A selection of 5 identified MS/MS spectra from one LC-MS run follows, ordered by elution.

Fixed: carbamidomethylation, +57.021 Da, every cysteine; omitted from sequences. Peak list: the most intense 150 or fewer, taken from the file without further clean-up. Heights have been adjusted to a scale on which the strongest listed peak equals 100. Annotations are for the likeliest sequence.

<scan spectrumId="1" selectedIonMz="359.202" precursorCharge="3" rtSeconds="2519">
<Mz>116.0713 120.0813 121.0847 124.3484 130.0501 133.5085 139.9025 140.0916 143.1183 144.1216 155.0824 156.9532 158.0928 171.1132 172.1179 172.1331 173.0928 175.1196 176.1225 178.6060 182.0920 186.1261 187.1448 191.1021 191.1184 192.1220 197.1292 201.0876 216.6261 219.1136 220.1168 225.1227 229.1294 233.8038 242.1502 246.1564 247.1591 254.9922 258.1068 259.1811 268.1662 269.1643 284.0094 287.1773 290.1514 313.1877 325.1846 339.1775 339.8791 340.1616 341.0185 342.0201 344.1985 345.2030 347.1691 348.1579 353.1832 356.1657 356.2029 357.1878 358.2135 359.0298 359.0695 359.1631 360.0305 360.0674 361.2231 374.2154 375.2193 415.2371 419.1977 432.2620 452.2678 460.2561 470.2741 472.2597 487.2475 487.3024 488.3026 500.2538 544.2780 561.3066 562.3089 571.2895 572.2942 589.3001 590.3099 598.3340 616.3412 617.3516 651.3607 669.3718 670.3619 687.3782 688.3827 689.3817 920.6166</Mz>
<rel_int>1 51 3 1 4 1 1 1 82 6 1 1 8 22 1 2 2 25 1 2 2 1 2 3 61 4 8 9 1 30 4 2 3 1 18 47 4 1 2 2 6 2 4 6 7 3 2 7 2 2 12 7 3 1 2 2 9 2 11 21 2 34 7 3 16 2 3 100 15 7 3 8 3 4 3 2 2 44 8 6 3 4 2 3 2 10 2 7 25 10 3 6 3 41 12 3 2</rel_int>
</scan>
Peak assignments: 175.1196 (y1) | 246.1564 (y2) | 374.2154 (y3) | 487.3024 (y4) | 616.3412 (y5) | 687.3782 (y6) | 171.1132 (b2) | 242.1502 (b3) | 460.2561 (b5) | 589.3001 (b6) | 158.0928 (y1-NH3) | 229.1294 (y2-NH3) | 356.2029 (y3-H2O) | 357.1878 (y3-NH3) | 470.2741 (y4-NH3) | 598.3340 (y5-H2O) | 669.3718 (y6-H2O) | 571.2895 (b6-H2O) | 143.1183 (a2) | 432.2620 (a5) | 561.3066 (a6) | 173.0928 (internal AE-CO) | 191.1184 (internal AF-CO) | 201.0876 (internal AE) | 219.1136 (internal AF) | 290.1514 (internal AFA) | 313.1877 (internal IQA) | 348.1579 (internal FAE) | 120.0813 (F immonium) | 121.0847 (F immonium 13C) | 144.1216 (a2 13C) | 172.1179 (b2 13C) | 176.1225 (y1 13C) | 192.1220 (internal AF-CO 13C) | 220.1168 (internal AF 13C) | 247.1591 (y2 13C) | 375.2193 (y3 13C) | 488.3026 (y4 13C) | 562.3089 (a6 13C) | 572.2942 (b6-H2O 13C) | 688.3827 (y6 13C) | 689.3817 (y6 13C2)
Putative peptide: GLAFAEIQAR, probability 0.99
PTMs: none

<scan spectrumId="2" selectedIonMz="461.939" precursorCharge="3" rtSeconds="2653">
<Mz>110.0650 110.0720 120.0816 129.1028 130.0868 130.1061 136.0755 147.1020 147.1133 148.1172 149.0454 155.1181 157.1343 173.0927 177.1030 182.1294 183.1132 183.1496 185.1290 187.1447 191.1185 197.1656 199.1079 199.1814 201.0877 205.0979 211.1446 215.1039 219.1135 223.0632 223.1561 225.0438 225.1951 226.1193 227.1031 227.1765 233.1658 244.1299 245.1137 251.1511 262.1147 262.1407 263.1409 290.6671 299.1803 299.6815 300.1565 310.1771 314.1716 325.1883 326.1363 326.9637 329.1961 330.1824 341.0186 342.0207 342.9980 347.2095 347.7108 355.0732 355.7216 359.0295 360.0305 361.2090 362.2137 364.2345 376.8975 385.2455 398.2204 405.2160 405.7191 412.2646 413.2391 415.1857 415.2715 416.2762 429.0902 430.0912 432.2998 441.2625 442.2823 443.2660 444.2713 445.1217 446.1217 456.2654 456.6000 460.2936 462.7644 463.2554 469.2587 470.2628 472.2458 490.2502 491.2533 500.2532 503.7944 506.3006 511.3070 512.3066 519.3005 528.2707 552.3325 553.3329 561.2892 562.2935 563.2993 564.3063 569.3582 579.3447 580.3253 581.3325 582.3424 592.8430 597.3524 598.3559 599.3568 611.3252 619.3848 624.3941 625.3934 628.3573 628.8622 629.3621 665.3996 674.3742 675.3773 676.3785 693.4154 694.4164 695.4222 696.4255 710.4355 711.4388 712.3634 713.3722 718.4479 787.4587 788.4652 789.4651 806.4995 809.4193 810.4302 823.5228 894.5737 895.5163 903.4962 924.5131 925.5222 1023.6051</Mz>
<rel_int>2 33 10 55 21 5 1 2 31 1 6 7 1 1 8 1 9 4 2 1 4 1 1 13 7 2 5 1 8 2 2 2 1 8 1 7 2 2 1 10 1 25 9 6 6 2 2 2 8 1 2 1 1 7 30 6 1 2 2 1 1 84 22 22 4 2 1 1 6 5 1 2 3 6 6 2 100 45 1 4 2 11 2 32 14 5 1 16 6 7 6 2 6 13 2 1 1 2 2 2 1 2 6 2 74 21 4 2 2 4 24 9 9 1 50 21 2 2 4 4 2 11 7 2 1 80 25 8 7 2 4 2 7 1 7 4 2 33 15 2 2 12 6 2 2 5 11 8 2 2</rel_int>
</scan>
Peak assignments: 147.1133 (y1) | 262.1407 (y2) | 361.2090 (y3) | 490.2502 (y4) | 561.2892 (y5) | 674.3742 (y6) | 787.4587 (y7) | 924.5131 (y8) | 519.3005 (y9 2+) | 592.8430 (y10 2+) | 628.3573 (y11 2+) | 347.2095 (b3) | 460.2936 (b4) | 597.3524 (b5) | 299.1803 (b5 2+) | 710.4355 (b6) | 355.7216 (b6 2+) | 823.5228 (b7) | 412.2646 (b7 2+) | 1023.6051 (b9) | 512.3066 (b9 2+) | 129.1028 (y1-H2O) | 130.0868 (y1-NH3) | 244.1299 (y2-H2O) | 245.1137 (y2-NH3) | 472.2458 (y4-H2O) | 182.1294 (b2-H2O) | 183.1132 (b2-NH3) | 329.1961 (b3-H2O) | 330.1824 (b3-NH3) | 442.2823 (b4-H2O) | 443.2660 (b4-NH3) | 579.3447 (b5-H2O) | 580.3253 (b5-NH3) | 290.6671 (b5-NH3 2+) | 693.4154 (b6-NH3) | 806.4995 (b7-NH3) | 503.7944 (b9-NH3 2+) | 432.2998 (a4) | 569.3582 (a5) | 456.2654 (precursor-NH3 3+) | 157.1343 (internal LA-CO) | 173.0927 (internal AE-CO) | 185.1290 (internal LA) | 191.1185 (internal AF-CO) | 199.1814 (internal LL-CO) | 201.0877 (internal AE) | 215.1039 (internal VD) | 219.1135 (internal AF) | 223.1561 (internal LH-CO) | 227.1765 (internal LL) | 251.1511 (internal LH) | 300.1565 (internal AEV) | 314.1716 (internal LAE) | 364.2345 (internal LHL) | 398.2204 (internal FLH) | 413.2391 (internal LAEV) | 415.1857 (internal AEVD) | 469.2587 (internal AFLH) | 511.3070 (internal FLHL) | 110.0720 (H immonium) | 120.0816 (F immonium) | 130.1061 (y1-H2O 13C) | 148.1172 (y1 13C) | 299.6815 (b5 2+ 13C) | 362.2137 (y3 13C) | 444.2713 (b4-NH3 13C) | 456.6000 (precursor-NH3 3+ 13C) | 470.2628 (internal AFLH 13C) | 491.2533 (y4 13C) | 562.2935 (y5 13C) | 563.2993 (y5 13C2) | 564.3063 (y5 13C3) | 581.3325 (b5-NH3 13C) | 598.3559 (b5 13C) | 599.3568 (b5 13C2) | 628.8622 (y11 2+ 13C) | 629.3621 (y11 2+ 13C2) | 675.3773 (y6 13C) | 676.3785 (y6 13C2) | 694.4164 (b6-NH3 13C) | 711.4388 (b6 13C) | 788.4652 (y7 13C) | 789.4651 (y7 13C2) | 925.5222 (y8 13C)
Putative peptide: KAFLHLLAEVDK, probability 0.99
PTMs: none

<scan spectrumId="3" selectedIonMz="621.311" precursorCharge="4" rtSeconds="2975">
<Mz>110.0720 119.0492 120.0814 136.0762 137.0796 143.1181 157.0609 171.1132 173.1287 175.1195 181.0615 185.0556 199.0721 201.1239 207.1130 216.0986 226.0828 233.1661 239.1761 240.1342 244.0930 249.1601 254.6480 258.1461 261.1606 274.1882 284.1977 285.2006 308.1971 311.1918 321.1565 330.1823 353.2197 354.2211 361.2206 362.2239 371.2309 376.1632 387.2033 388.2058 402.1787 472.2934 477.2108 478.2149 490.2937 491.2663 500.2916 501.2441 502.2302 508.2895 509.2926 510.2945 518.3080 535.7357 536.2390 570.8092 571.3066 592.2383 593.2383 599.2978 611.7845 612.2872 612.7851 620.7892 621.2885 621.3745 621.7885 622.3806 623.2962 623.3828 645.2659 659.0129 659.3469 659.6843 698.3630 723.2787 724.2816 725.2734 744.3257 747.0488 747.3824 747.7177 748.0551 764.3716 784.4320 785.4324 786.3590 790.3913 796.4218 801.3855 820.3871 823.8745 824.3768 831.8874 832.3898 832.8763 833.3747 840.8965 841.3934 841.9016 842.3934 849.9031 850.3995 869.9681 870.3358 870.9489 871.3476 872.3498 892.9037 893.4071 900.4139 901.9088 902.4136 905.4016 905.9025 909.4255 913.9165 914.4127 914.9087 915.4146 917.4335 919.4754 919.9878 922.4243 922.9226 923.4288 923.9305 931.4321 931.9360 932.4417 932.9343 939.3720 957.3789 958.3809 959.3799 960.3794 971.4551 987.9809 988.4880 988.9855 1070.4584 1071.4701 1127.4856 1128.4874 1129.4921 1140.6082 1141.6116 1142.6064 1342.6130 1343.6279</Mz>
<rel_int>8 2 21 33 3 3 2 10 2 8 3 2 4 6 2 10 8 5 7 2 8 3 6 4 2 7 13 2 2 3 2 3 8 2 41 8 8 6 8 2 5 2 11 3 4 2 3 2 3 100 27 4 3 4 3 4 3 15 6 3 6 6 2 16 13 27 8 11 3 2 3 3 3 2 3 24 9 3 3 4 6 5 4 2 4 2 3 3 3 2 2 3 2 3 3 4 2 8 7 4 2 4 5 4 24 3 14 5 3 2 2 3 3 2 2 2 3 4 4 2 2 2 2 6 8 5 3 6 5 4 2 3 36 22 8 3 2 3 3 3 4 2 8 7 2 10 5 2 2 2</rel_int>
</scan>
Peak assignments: 175.1195 (y1) | 274.1882 (y2) | 361.2206 (y3) | 508.2895 (y4) | 254.6480 (y4 2+) | 311.1918 (y5 2+) | 784.4320 (y6) | 1140.6082 (y10) | 570.8092 (y10 2+) | 796.4218 (y14 2+) | 919.4754 (y16 2+) | 659.0129 (y17 3+) | 747.0488 (y19 3+) | 244.0930 (b2) | 645.2659 (b5) | 744.3257 (b6) | 1342.6130 (b11) | 849.9031 (b15 2+) | 931.4321 (b16 2+) | 987.9809 (b17 2+) | 491.2663 (y4-NH3) | 226.0828 (b2-H2O) | 840.8965 (b15-H2O 2+) | 922.4243 (b16-H2O 2+) | 922.9226 (b16-NH3 2+) | 216.0986 (a2) | 233.1661 (internal LF-CO) | 261.1606 (internal LF) | 402.1787 (internal TYH) | 501.2441 (internal TYHV) | 110.0720 (H immonium) | 120.0814 (F immonium) | 136.0762 (Y immonium) | 137.0796 (Y immonium 13C) | 362.2239 (y3 13C) | 509.2926 (y4 13C) | 510.2945 (y4 13C2) | 571.3066 (y10 2+ 13C) | 659.3469 (y17 3+ 13C) | 659.6843 (y17 3+ 13C2) | 747.3824 (y19 3+ 13C) | 747.7177 (y19 3+ 13C2) | 748.0551 (y19 3+ 13C3) | 785.4324 (y6 13C) | 841.3934 (b15-H2O 2+ 13C) | 841.9016 (b15-H2O 2+ 13C2) | 850.3995 (b15 2+ 13C) | 923.4288 (b16-NH3 2+ 13C) | 923.9305 (b16-NH3 2+ 13C2) | 931.9360 (b16 2+ 13C) | 932.4417 (b16 2+ 13C2) | 988.4880 (b17 2+ 13C) | 988.9855 (b17 2+ 13C2) | 1141.6116 (y10 13C) | 1142.6064 (y10 13C2) | 1343.6279 (b11 13C)
Putative peptide: NETYHVFSNLHPGTTYLFSVR, probability 0.99
PTMs: none

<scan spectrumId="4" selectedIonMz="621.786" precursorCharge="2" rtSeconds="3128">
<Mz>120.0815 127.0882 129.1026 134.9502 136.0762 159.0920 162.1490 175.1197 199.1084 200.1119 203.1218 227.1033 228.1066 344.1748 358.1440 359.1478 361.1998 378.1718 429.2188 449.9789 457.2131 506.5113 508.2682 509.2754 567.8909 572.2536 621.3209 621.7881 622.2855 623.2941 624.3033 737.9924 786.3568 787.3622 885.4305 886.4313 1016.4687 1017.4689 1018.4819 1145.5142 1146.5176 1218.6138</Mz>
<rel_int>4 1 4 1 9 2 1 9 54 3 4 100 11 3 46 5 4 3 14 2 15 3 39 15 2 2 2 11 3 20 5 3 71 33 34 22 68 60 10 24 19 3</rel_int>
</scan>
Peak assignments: 175.1197 (y1) | 361.1998 (y2) | 508.2682 (y3) | 786.3568 (y5) | 885.4305 (y6) | 1016.4687 (y7) | 1145.5142 (y8) | 227.1033 (b2) | 358.1440 (b3) | 457.2131 (b4) | 344.1748 (y2-NH3) | 199.1084 (a2) | 429.2188 (a4) | 621.7881 (precursor 2+) | 120.0815 (F immonium) | 136.0762 (Y immonium) | 159.0920 (W immonium) | 200.1119 (a2 13C) | 228.1066 (b2 13C) | 359.1478 (b3 13C) | 509.2754 (y3 13C) | 622.2855 (precursor 2+ 13C) | 787.3622 (y5 13C) | 886.4313 (y6 13C) | 1017.4689 (y7 13C) | 1146.5176 (y8 13C)
Putative peptide: PEMVYDFWR, probability 0.99
PTMs: none

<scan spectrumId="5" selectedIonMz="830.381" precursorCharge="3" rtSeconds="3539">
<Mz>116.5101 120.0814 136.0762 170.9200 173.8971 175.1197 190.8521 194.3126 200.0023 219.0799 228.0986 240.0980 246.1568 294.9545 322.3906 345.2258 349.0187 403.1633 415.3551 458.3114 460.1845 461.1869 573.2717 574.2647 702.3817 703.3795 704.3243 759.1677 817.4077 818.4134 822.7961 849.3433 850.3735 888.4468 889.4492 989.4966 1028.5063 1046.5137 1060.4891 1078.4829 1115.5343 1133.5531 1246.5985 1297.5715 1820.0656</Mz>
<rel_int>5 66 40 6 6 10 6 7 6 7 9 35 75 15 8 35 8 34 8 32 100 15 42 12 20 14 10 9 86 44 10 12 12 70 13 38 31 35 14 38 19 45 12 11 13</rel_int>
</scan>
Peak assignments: 175.1197 (y1) | 246.1568 (y2) | 345.2258 (y3) | 458.3114 (y4) | 702.3817 (y6) | 817.4077 (y7) | 888.4468 (y8) | 989.4966 (y9) | 1046.5137 (y10) | 1133.5531 (y11) | 850.3735 (b7) | 1078.4829 (b9) | 1028.5063 (y10-H2O) | 1115.5343 (y11-H2O) | 240.0980 (b2-NH3) | 403.1633 (b3-NH3) | 460.1845 (b4-NH3) | 573.2717 (b5-NH3) | 1060.4891 (b9-H2O) | 219.0799 (internal MS) | 120.0814 (F immonium) | 136.0762 (Y immonium) | 461.1869 (b4-NH3 13C) | 703.3795 (y6 13C) | 818.4134 (y7 13C) | 889.4492 (y8 13C)
Putative peptide: QQYGLMEVEFMSGTADEDLVAR, probability 0.99
PTMs: none

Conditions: Species of origin: Homo sapiens. Protein digestion was performed with trypsin. Fragmented by HCD.